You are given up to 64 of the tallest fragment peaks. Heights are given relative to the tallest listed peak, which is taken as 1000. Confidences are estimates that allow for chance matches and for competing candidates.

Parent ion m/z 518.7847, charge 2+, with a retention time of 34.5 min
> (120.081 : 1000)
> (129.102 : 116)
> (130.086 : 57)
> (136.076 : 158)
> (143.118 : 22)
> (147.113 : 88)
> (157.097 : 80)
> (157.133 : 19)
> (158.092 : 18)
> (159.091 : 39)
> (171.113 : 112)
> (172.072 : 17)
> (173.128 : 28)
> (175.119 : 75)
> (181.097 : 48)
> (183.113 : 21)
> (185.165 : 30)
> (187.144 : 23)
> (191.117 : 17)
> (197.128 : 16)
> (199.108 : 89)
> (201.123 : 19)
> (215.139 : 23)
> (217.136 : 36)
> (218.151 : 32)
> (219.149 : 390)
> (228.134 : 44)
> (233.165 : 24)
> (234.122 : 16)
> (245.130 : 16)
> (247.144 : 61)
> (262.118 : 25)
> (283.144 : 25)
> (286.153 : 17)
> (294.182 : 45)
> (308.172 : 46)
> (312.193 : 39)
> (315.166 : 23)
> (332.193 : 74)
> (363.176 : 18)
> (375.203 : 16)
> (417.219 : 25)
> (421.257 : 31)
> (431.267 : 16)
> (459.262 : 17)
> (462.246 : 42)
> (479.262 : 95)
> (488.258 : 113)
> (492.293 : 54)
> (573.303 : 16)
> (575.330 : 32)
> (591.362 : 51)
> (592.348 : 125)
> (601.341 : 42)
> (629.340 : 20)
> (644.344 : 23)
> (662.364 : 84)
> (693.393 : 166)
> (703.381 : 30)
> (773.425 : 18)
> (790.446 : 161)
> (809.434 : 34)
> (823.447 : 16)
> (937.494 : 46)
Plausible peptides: {"VGAFSLVMGR": 0.99}
Modifications: none
Elemental formula: C46H77N13O12S
Backbone bonds with an ion: 7 of 9
Measured neutral mass: 1035.555 Da
Order not fixed by the main ion series: S5-L6, M8-G9
Peaks accounted for: 120.081 -> imm(F), 129.102 -> a2, 662.364 -> y6, 157.097 -> b2, 175.119 -> y1, 937.494 -> y9, 228.134 -> b3, 462.246 -> y4, 809.434 -> y7, 644.344 -> y6-H2O, 363.176 -> y3, 158.092 -> y1-NH3, 375.203 -> b4
Probably mixed in: VFPTLFNAK [z=2] - 147.113 -> y1, 218.151 -> y2, 247.144 -> b2, 332.193 -> y3, 479.262 -> y4, 592.348 -> y5, 693.393 -> y6, 790.446 -> y7

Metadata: Protease: trypsin. Measured on Q Exactive HF (HCD).